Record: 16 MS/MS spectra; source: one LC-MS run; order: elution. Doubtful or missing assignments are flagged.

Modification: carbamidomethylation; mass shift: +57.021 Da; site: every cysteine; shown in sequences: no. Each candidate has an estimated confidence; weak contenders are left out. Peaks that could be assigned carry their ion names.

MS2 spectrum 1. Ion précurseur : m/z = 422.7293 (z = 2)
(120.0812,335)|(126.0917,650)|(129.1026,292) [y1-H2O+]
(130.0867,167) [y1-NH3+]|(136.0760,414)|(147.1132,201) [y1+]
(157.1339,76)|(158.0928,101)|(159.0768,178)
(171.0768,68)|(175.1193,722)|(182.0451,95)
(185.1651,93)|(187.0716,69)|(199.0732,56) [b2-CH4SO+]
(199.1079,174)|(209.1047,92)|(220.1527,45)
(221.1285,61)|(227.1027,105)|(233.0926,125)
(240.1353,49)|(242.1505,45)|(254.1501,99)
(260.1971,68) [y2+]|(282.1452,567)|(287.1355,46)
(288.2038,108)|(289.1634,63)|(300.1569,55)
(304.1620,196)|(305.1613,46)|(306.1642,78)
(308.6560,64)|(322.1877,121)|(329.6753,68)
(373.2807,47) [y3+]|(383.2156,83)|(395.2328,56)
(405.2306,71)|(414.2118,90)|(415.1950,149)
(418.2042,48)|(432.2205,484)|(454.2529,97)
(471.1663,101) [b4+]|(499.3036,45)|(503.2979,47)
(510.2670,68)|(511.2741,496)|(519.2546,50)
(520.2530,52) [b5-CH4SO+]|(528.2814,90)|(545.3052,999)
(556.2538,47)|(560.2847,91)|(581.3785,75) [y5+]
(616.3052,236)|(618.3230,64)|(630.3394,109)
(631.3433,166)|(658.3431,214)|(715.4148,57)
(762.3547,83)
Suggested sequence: DM(+15.99)AHILK isolated at M+1 (about even, 40%) or anything else (about even, 60%)

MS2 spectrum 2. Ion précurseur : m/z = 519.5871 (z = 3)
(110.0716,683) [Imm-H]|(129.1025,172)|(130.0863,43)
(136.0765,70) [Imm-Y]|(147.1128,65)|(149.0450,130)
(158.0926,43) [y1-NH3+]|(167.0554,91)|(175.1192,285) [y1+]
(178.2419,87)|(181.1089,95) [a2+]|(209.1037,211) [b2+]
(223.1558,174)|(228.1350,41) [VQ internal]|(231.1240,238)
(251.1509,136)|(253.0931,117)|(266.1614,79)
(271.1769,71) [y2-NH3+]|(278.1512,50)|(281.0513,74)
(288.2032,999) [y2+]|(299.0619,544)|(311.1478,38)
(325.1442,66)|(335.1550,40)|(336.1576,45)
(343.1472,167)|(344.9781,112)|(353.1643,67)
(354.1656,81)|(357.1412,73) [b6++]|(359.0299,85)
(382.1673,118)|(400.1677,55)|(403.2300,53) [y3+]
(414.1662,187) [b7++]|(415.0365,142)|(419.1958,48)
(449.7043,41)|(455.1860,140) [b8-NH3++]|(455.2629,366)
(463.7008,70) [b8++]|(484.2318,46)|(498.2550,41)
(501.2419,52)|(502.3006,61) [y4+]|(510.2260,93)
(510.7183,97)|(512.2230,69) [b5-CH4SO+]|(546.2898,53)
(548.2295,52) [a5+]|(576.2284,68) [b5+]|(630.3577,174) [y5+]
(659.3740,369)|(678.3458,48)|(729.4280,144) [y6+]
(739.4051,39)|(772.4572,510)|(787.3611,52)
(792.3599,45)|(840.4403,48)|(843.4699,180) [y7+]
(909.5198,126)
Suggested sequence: HAGM(+15.99)YHNVQVDIR isolated at M+1 (almost certain, 99%)

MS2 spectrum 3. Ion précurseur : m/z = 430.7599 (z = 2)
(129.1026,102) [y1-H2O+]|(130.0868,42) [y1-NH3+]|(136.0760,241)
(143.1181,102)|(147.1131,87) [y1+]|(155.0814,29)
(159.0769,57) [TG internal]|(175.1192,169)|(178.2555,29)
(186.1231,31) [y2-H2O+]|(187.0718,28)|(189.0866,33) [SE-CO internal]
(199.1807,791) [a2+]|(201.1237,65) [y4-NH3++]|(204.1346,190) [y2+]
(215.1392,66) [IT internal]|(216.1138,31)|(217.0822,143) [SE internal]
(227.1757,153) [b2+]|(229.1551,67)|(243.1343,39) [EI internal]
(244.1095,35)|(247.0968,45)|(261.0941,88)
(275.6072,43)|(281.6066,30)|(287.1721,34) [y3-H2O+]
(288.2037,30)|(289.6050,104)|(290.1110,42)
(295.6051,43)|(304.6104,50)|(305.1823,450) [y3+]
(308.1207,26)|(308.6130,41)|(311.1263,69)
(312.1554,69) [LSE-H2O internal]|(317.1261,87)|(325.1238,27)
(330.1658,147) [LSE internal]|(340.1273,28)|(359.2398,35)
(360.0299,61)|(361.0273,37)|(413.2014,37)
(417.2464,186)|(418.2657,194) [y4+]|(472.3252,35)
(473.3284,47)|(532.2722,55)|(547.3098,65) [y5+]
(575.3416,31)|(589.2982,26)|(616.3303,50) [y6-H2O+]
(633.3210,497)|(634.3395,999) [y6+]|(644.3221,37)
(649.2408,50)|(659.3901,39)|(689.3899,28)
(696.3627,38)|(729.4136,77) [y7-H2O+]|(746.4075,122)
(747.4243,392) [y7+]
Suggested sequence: ILSEITGK (almost certain, 99%)

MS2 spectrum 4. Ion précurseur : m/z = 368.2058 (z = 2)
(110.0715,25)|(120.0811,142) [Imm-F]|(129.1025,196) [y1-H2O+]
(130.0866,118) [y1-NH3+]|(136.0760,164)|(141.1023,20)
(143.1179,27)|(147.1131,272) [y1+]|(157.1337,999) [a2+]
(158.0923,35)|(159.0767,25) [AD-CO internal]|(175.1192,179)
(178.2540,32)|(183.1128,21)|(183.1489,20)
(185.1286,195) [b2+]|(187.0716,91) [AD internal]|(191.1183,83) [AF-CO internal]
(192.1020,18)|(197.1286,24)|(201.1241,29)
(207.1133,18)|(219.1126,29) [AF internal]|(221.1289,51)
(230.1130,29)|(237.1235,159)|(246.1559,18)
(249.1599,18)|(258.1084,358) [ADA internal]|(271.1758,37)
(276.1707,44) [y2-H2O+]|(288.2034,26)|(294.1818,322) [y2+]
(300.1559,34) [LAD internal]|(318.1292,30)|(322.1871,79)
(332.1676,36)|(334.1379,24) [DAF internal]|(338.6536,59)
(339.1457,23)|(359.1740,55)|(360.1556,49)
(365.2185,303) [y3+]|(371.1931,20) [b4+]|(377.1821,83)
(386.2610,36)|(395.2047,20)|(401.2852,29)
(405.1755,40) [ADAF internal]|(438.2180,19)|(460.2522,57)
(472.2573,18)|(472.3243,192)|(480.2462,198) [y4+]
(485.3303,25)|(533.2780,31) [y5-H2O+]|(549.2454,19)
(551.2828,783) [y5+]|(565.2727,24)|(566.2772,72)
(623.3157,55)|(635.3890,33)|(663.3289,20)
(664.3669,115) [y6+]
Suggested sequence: ALADAFK (almost certain, 99%)

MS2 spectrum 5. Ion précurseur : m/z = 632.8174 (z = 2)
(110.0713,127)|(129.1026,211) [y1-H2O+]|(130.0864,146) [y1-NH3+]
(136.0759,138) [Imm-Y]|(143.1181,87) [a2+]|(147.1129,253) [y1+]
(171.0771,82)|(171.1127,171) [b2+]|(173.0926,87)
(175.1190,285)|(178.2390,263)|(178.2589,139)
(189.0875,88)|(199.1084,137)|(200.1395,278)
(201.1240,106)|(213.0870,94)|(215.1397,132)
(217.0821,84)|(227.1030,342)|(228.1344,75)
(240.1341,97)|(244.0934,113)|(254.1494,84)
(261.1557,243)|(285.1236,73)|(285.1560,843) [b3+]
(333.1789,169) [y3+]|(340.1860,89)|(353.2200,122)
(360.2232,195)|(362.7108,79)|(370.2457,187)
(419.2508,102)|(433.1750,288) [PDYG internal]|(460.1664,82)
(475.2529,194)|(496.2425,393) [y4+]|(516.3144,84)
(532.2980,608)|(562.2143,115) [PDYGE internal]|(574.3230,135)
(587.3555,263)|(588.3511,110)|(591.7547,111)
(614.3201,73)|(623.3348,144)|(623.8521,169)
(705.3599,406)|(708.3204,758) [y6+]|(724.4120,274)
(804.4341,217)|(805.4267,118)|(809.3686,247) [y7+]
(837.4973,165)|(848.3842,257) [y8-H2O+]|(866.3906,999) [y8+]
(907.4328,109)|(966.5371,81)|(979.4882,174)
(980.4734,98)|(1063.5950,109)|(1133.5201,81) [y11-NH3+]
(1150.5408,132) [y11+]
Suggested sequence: LGNIGTPDYGEK isolated at M+1 (almost certain, 99%)

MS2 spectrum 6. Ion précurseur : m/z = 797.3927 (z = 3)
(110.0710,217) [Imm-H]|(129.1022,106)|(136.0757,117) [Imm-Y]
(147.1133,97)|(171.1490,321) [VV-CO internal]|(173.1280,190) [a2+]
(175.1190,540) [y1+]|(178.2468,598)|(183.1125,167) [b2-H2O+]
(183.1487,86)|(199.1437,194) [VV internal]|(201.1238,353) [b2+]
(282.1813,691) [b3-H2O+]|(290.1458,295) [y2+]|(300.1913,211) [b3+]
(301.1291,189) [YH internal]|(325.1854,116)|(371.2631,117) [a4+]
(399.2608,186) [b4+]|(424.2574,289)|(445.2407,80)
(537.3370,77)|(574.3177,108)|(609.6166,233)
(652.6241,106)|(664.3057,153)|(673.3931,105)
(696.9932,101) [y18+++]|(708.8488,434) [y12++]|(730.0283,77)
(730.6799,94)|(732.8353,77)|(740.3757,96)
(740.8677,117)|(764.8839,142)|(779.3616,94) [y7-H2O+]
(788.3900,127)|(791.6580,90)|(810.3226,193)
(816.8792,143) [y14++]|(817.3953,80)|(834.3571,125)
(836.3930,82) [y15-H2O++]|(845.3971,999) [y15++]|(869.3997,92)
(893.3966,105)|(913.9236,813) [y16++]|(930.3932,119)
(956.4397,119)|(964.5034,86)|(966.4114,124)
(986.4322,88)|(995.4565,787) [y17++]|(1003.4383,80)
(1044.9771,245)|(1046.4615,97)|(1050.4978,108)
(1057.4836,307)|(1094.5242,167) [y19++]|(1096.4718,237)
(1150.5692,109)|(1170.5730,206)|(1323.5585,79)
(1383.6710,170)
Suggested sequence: VTVVYHGTDTNTFRPPSPEDR isolated at M+2 (highly likely, 90%)

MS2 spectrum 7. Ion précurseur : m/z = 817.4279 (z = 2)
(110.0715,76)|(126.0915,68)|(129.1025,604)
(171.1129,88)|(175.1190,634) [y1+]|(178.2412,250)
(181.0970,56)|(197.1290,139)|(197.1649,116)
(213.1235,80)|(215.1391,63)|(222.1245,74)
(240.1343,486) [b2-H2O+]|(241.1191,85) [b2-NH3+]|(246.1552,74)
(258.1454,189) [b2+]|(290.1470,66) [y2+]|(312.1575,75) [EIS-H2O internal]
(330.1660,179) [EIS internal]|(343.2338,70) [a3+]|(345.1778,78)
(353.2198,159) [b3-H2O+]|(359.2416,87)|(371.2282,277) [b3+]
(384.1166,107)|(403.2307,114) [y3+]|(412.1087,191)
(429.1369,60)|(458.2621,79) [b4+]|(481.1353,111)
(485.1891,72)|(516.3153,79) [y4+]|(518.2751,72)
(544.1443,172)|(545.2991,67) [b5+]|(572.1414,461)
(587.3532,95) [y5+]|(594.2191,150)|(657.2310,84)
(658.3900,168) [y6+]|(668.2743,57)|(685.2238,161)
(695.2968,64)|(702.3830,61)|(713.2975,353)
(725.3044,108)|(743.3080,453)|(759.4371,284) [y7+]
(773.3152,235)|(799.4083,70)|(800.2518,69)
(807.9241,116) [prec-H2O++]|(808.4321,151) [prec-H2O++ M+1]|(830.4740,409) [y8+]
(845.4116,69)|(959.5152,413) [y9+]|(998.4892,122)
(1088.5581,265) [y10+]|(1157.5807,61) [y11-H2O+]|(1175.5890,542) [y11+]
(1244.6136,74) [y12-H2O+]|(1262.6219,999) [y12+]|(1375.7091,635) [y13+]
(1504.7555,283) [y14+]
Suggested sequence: KEISSEEATAAIIDR isolated at M+1 (almost certain, 99%)

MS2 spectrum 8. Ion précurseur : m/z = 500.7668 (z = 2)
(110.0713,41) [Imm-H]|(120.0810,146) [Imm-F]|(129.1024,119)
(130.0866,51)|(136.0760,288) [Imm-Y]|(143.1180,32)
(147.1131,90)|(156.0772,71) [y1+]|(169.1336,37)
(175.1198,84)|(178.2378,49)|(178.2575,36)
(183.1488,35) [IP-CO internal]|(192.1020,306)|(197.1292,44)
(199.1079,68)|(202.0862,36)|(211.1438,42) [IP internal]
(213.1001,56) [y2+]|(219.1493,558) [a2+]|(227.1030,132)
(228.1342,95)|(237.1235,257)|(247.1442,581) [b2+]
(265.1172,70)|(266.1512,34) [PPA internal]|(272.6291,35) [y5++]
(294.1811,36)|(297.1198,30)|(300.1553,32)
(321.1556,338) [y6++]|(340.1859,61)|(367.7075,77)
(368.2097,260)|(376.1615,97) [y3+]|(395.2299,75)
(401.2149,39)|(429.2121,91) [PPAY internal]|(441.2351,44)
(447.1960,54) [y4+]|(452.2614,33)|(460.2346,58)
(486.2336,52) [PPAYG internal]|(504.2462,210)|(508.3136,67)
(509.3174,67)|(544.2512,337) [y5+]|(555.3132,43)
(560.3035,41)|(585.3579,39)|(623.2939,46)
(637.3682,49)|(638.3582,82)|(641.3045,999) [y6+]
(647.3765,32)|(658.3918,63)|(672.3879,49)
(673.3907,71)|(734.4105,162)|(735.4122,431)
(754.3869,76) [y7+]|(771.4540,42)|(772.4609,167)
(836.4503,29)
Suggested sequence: VFIPPAYGH (almost certain, 99%)

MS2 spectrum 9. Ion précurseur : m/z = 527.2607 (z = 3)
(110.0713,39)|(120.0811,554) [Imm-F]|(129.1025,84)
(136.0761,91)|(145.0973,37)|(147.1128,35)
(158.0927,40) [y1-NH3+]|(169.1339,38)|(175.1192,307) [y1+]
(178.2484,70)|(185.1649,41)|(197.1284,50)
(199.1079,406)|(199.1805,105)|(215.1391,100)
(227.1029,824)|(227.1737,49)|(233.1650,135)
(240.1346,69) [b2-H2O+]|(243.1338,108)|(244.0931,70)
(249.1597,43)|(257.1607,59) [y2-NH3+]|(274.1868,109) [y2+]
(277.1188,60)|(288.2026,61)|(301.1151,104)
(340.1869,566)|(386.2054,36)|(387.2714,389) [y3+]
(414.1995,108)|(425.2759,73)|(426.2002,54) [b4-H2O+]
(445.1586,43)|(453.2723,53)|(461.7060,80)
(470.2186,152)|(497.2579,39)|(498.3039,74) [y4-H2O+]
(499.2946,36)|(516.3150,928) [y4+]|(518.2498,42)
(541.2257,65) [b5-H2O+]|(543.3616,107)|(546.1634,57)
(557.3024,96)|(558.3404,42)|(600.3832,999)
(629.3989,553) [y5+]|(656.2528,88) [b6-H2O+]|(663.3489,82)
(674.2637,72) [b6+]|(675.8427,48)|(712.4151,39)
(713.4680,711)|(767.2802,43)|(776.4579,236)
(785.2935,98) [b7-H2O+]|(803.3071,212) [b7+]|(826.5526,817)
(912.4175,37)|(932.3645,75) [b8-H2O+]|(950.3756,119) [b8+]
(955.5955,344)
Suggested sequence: EKADDDEFLEIVR isolated at M+1 (almost certain, 99%)

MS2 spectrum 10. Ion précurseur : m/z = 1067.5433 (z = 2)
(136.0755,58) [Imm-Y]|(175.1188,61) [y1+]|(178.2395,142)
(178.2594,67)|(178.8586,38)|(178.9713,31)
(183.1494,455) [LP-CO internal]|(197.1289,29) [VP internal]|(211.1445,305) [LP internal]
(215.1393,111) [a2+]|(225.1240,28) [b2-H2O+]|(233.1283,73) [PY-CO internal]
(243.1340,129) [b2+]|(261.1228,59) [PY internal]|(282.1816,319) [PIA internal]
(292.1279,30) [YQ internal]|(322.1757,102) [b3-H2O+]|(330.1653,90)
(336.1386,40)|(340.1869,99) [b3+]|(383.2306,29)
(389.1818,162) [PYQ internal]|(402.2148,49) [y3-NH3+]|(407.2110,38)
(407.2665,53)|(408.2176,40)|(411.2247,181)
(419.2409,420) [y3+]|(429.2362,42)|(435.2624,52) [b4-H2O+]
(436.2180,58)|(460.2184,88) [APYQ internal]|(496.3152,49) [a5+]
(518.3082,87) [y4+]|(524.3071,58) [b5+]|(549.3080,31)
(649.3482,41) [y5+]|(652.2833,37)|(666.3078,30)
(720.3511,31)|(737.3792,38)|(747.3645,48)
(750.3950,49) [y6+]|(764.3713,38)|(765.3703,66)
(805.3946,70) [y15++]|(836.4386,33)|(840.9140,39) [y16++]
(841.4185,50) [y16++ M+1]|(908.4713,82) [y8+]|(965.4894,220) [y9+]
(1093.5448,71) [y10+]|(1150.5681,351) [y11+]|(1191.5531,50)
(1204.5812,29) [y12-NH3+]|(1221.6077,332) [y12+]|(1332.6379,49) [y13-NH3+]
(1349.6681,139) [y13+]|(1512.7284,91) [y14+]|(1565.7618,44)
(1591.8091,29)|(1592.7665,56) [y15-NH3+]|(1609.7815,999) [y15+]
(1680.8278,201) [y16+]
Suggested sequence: ELPIAPYQAGQGGTTMVPFR isolated at M+1 (almost certain, 99%)

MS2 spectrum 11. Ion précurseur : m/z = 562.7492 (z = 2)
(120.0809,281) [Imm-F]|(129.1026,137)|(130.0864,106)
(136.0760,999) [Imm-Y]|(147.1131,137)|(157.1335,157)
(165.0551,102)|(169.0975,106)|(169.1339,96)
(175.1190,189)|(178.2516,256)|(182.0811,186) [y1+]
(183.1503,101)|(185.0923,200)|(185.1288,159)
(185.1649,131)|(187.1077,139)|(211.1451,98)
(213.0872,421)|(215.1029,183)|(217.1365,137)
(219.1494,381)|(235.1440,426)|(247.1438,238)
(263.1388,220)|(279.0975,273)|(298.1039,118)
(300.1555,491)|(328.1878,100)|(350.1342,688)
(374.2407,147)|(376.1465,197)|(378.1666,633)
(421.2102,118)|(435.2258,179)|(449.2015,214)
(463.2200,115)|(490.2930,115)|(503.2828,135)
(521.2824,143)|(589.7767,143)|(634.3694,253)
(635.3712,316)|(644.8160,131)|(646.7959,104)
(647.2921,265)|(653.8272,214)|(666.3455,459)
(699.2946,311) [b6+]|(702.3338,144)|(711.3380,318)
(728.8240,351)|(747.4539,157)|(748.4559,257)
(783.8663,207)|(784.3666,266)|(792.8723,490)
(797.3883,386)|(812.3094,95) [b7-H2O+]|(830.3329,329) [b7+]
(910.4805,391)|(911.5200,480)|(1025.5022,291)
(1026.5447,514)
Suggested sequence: HPDMAFMLY (about even, 50%) or anything else (about even, 50%)

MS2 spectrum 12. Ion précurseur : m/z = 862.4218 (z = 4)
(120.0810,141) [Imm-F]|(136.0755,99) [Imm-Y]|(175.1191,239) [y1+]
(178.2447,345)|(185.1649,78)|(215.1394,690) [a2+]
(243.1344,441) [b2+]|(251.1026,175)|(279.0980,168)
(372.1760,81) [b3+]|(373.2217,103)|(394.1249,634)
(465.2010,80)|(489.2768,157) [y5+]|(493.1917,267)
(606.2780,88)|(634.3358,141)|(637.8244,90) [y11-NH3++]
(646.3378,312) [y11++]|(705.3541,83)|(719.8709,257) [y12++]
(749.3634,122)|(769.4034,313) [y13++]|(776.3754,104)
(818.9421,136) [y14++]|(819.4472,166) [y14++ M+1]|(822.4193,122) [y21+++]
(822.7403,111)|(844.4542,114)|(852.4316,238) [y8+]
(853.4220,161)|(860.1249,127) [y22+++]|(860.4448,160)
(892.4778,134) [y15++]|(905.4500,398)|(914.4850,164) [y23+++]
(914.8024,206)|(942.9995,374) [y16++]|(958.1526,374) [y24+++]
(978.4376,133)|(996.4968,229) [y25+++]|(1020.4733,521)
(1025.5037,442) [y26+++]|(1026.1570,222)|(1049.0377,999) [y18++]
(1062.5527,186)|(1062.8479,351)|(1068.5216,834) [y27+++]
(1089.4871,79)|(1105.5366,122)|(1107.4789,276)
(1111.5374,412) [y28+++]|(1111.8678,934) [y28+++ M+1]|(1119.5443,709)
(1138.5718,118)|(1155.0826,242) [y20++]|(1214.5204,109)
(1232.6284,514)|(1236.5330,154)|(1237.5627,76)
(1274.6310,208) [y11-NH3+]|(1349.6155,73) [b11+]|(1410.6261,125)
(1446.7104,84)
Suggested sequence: IEESDMYLRPDPDTFVVFPWRPHEGSVAR isolated at M+1 (almost certain, 99%)

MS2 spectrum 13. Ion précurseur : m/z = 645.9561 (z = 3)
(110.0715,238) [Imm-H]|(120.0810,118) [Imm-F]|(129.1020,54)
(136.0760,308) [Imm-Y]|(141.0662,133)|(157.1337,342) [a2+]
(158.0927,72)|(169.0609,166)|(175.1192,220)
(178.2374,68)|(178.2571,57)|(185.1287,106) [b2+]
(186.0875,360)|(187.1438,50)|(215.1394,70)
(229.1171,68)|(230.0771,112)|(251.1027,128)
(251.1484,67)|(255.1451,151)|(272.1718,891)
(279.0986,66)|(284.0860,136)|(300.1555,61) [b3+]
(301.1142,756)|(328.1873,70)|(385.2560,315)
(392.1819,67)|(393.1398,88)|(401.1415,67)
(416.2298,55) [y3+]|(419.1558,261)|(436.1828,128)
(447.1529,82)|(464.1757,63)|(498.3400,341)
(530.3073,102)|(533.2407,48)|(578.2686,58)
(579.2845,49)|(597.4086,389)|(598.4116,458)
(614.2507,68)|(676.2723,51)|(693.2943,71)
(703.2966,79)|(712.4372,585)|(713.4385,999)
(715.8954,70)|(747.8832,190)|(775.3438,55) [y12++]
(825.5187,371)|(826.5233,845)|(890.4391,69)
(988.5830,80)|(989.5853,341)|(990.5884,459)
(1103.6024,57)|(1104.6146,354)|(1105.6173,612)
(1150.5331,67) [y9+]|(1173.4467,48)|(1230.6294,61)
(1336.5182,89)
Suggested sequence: ALDSFDHGSTYYYHLF (more likely than not, 70%) or anything else (less likely, 30%)

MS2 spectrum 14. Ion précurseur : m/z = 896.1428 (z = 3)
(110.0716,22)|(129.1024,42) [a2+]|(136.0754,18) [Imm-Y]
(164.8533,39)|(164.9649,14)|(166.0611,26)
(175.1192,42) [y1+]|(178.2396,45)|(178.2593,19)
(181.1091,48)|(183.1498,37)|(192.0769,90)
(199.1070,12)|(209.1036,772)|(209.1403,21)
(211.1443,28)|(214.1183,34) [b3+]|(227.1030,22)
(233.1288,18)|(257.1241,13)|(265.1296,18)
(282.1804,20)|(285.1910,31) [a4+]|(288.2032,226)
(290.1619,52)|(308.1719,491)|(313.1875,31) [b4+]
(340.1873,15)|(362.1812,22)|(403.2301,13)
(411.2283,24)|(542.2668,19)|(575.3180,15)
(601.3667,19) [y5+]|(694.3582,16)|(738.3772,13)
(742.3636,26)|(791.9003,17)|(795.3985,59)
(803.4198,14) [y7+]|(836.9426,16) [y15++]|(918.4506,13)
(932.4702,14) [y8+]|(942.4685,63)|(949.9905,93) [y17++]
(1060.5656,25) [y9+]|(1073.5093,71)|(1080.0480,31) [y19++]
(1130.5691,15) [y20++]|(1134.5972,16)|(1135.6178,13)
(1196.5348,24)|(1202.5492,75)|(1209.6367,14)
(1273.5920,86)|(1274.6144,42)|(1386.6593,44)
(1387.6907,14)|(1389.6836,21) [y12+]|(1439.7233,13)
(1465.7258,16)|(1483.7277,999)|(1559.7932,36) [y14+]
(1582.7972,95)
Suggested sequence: GVGVITPYPEIGIDVDKESDLELAR isolated at M+1 (highly likely, 90%)

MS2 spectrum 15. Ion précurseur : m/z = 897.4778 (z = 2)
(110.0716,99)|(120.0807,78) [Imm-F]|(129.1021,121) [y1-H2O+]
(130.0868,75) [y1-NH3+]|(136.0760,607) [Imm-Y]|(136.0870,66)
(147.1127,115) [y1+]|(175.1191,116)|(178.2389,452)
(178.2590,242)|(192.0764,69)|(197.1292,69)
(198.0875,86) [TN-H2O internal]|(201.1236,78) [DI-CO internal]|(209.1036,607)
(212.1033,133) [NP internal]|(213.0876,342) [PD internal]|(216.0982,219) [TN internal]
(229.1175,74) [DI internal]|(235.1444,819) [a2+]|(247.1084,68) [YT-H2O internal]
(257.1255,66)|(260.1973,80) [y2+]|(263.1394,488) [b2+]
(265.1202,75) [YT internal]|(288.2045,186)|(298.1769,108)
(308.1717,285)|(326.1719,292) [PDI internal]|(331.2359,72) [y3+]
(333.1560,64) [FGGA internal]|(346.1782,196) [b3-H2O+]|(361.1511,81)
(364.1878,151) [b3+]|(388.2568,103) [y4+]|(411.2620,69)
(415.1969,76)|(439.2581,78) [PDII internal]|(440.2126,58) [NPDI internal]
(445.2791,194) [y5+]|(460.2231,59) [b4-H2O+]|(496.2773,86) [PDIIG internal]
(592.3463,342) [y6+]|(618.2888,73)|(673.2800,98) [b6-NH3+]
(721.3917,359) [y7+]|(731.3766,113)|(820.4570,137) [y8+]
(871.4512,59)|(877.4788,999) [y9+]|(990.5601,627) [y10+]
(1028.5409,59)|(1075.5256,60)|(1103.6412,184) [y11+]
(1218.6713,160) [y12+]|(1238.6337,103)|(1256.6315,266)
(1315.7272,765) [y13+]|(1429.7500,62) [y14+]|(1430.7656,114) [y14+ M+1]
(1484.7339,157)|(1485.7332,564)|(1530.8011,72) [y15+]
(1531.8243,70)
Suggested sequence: VYTNPDIIGVEFGGALK isolated at M+1 (almost certain, 98%)

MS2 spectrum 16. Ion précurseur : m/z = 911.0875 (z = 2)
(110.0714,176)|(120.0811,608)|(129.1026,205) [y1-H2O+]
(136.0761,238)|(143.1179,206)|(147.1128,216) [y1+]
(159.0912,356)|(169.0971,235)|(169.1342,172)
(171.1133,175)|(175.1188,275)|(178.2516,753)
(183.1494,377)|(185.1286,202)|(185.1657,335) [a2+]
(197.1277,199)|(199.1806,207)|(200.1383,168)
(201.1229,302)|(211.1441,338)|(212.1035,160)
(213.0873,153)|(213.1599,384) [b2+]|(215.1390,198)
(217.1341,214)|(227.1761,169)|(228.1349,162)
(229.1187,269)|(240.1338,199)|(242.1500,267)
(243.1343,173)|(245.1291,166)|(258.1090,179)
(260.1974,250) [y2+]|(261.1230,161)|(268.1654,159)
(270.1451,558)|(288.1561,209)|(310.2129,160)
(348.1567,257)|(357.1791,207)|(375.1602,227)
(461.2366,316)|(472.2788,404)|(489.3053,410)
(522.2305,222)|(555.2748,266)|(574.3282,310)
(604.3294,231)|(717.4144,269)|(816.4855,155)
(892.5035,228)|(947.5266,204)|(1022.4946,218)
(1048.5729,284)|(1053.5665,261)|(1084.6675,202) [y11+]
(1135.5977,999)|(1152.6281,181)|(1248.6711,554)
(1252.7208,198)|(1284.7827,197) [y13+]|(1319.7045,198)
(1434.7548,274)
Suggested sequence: VLLPLSLANILVTGVGIK isolated at M+1 (about even, 40%) or anything else (about even, 60%)

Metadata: The sample material stems from Moorella thermoacetica ATCC 39073. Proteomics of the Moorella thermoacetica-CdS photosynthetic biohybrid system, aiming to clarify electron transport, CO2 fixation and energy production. Cleavage enzyme: trypsin. Spectra were recorded on Orbitrap Fusion Lumos using HCD fragmentation.